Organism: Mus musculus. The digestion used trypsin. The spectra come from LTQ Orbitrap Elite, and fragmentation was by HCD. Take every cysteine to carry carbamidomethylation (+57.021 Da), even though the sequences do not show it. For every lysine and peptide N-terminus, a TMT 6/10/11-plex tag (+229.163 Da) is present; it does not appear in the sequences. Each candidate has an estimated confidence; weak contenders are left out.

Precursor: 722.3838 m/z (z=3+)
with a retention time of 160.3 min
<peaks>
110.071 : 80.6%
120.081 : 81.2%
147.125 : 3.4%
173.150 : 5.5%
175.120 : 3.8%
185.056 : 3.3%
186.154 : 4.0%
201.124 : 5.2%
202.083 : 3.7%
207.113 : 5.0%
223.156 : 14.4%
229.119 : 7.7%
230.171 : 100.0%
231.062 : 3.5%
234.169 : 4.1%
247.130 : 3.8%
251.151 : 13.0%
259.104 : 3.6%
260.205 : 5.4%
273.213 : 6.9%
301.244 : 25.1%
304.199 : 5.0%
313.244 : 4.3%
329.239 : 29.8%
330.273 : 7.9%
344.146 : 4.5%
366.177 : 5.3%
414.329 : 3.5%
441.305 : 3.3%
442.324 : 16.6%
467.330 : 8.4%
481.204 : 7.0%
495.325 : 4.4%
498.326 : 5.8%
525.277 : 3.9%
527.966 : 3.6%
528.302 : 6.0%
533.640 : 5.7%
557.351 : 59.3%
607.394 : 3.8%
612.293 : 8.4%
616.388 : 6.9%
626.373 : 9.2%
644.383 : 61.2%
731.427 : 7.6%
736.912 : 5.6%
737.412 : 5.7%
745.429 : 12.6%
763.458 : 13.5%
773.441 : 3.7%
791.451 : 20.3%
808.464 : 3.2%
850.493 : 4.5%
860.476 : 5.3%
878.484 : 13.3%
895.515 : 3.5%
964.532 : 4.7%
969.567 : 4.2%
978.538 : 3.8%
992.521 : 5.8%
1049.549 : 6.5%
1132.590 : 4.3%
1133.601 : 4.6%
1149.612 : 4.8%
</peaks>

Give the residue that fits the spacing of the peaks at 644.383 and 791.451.
The residue mass of phenylalanine (F) is 147.068, which matches the gap of 147.068.

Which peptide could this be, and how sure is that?
VLDSFSNGM[Oxidation]KHLDDL
Confidence: 98%

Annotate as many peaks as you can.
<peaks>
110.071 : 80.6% Imm-H
120.081 : 81.2% Imm-F
147.125 : 3.4% ?
173.150 : 5.5% ?
175.120 : 3.8% ?
185.056 : 3.3% ?
186.154 : 4.0% ?
201.124 : 5.2% ?
202.083 : 3.7% int. SN
207.113 : 5.0% ?
223.156 : 14.4% int. HL-CO
229.119 : 7.7% y2-H2O
230.171 : 100.0% intact tag
231.062 : 3.5% int. DD
234.169 : 4.1% ?
247.130 : 3.8% y2
251.151 : 13.0% int. HL
259.104 : 3.6% int. SNG
260.205 : 5.4% ?
273.213 : 6.9% ?
301.244 : 25.1% a1
304.199 : 5.0% ?
313.244 : 4.3% ?
329.239 : 29.8% b1
330.273 : 7.9% ?
344.146 : 4.5% y3-H2O
366.177 : 5.3% int. HLD
414.329 : 3.5% a2
441.305 : 3.3% ?
442.324 : 16.6% b2
467.330 : 8.4% int. KH-CO
481.204 : 7.0% int. HLDD
495.325 : 4.4% int. KH
498.326 : 5.8% ?
525.277 : 3.9% ?
527.966 : 3.6% ?
528.302 : 6.0% ?
533.640 : 5.7% ?
557.351 : 59.3% b3
607.394 : 3.8% ?
612.293 : 8.4% ?
616.388 : 6.9% a4
626.373 : 9.2% b4-H2O
644.383 : 61.2% b4
731.427 : 7.6% ?
736.912 : 5.6% ?
737.412 : 5.7% ?
745.429 : 12.6% ?
763.458 : 13.5% a5
773.441 : 3.7% b5-H2O
791.451 : 20.3% b5
808.464 : 3.2% ?
850.493 : 4.5% a6
860.476 : 5.3% b6-H2O
878.484 : 13.3% b6
895.515 : 3.5% ?
964.532 : 4.7% a7
969.567 : 4.2% y6
978.538 : 3.8% ?
992.521 : 5.8% b7
1049.549 : 6.5% b8
1132.590 : 4.3% b9-CH4SO
1133.601 : 4.6% b9-CH4SO+i
1149.612 : 4.8% ?
</peaks>